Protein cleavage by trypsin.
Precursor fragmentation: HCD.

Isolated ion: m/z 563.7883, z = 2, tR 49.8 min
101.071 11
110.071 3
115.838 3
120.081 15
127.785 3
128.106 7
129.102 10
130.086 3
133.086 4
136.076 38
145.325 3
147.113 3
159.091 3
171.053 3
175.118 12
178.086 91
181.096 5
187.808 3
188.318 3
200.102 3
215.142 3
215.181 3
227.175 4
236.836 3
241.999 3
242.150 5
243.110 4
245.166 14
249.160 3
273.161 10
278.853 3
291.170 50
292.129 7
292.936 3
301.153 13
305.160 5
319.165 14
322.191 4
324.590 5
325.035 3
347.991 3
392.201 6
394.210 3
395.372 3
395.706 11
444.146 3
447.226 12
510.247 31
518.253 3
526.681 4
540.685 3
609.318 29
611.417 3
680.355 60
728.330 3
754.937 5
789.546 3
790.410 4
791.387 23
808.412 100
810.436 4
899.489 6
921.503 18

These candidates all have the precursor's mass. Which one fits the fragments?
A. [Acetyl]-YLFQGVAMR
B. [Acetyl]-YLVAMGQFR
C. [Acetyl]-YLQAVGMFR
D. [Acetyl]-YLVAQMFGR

Answer: C
Tally of matched b and y ions: 4 for A, 5 for B, 11 for C and 5 for D.

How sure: 99%
Annotated peaks: 101.07 (immonium Q) | 120.08 (immonium F) | 136.08 (immonium Y) | 175.12 (y1) | 178.09 (a1) | 200.10 (int QA) | 242.15 (int LQ) | 291.17 (a2) | 301.15 (b2-H2O) | 305.16 (y5^2+) | 319.17 (b2) | 322.19 (y2) | 447.23 (b3) | 510.25 (y4) | 518.25 (b4) | 609.32 (y5) | 680.36 (y6) | 791.39 (y7-NH3) | 808.41 (y7) | 921.50 (y8)